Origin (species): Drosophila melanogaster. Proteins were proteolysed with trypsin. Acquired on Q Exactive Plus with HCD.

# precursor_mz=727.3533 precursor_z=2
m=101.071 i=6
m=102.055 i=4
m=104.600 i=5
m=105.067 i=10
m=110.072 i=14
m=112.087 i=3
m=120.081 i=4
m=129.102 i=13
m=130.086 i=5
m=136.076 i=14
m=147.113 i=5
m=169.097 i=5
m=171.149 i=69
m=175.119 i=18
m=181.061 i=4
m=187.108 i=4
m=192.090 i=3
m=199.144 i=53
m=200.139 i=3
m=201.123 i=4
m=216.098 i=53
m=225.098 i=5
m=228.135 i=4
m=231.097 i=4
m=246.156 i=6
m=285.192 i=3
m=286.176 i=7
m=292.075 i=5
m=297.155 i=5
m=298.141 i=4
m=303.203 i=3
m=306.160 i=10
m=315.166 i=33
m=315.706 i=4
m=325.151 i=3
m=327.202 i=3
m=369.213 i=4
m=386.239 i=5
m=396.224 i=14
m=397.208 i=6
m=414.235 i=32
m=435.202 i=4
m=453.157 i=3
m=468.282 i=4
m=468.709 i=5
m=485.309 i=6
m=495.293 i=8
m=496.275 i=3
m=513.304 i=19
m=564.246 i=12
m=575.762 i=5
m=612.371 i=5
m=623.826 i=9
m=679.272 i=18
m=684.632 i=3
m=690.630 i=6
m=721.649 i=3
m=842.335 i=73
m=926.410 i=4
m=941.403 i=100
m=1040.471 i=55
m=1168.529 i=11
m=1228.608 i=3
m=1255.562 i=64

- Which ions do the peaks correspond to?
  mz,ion
175.12,y(1)
306.16,y(2)
435.20,y(3)
564.25,y(4)
679.27,y(5)
842.34,y(6)
941.40,y(7)
1040.47,y(8)
1168.53,y(9)
1255.56,y(10)
199.14,b(2)
286.18,b(3)
414.24,b(4)
513.30,b(5)
612.37,b(6)
575.76,y(9)-H2O 2+
396.22,b(4)-H2O
397.21,b(4)-NH3
495.29,b(5)-H2O
496.28,b(5)-NH3
171.15,a(2)
386.24,a(4)
485.31,a(5)
169.10,VS-H2O internal
187.11,VS internal
200.14,QV-CO internal
216.10,SQ internal
228.14,QV internal
297.16,VSQ-H2O internal
315.17,VSQ internal
327.20,QVV internal
101.07,Imm-Q
102.06,Imm-E
112.09,Imm-R-NH3
136.08,Imm-Y

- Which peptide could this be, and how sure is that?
  1. VVSQVVYDEEMR (prob. 99%)

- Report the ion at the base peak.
  That peak, m/z 941.403, is y(7): the last 7 residues (VYDEEMR), charge 1+.

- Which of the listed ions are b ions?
  b2, b3, b4, b5 and b6.

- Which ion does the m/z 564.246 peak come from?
  At m/z 564.246: y(4), corresponding to the last 4 residues (EEMR), charge 1+.

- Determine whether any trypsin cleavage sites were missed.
  Missed cleavages: none.